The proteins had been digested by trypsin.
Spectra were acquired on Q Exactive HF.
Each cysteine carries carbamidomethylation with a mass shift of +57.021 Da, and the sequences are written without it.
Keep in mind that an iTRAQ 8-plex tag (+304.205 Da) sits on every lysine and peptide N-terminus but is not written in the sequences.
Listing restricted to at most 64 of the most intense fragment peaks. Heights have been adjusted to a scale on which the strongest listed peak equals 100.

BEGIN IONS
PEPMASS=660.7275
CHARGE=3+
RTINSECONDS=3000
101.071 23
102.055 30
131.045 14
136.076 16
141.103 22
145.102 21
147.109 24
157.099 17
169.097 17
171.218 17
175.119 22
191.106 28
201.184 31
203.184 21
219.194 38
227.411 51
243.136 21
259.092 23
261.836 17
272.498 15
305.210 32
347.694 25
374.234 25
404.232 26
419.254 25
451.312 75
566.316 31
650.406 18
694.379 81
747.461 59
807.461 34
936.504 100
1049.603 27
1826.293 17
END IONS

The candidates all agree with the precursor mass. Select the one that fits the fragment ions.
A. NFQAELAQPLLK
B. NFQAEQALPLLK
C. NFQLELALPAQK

C, which is NFQLELALPAQK.

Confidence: 99%
Fragment ions:
451.312,y1
650.406,y3
747.461,y4
374.234,y4²⁺
419.254,b1
566.316,b2
694.379,b3
807.461,b4
936.504,b5
169.097,internal PA
101.071,imm. Q
102.055,imm. E
305.210,intact tag